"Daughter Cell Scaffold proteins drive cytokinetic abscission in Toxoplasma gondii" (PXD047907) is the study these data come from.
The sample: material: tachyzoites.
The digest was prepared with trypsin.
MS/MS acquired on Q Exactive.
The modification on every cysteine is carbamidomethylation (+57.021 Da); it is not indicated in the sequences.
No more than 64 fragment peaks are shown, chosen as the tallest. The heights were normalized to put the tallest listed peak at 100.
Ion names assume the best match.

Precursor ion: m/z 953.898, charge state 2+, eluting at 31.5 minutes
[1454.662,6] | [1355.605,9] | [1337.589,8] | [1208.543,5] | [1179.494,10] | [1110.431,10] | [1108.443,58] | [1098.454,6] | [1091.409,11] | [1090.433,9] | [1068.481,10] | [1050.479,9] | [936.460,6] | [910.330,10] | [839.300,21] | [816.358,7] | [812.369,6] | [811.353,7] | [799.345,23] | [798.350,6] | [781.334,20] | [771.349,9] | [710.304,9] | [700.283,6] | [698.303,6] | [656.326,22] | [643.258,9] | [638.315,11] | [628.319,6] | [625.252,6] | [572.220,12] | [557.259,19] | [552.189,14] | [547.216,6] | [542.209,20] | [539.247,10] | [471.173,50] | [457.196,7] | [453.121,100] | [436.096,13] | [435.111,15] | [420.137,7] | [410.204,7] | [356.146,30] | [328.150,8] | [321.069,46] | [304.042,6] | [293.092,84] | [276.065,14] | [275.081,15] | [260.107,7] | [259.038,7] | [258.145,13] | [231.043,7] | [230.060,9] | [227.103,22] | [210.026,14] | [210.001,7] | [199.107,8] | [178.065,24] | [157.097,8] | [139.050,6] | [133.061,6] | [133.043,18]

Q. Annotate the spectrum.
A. 133.061: y1 +N; 293.092: y2 +C; 453.121: y3 +C; 552.189: y4 +V; 839.300: y7 +GTE; 910.330: y8 +A; 1108.443: y10 +PT; 157.097: b2 +GV; 258.145: b3 +T; 799.345: b8; 1068.481: b11 +PTA; 1355.605: b14 +GTE; 1454.662: b15 +V; 275.081: y2-H2O; 276.065: y2-NH3; 435.111: y3-H2O; 436.096: y3-NH3; 1090.433: y10-H2O; 1091.409: y10-NH3; 710.304: b7-H2O; 781.334: b8-H2O; 1050.479: b11-H2O; 1208.543: b13-H2O; 1337.589: b14-H2O; 771.349: a8; 199.107: internal TP; 227.103: internal PE; 260.107: internal VC; 321.069: internal CC; 328.150: internal TPE; 356.146: internal PEE; 420.137: internal VCC; 457.196: internal TPEE; 471.173: internal PEED; 542.209: internal PEEDA; 557.259: internal PTAGTE; 133.043: immonium C(cam)

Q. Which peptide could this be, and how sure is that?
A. GVTPEEDAPTAGTEVCCN
ID confidence: 0.99

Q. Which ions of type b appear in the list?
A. b2, b3, b8, b11, b14 and b15.

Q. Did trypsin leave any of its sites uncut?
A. No site was missed.

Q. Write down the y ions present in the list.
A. y1, y2, y3, y4, y7, y8 and y10.

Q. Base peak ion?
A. m/z 453.121 is labelled y3, which refers to the last 3 residues (CCN), charge 1+.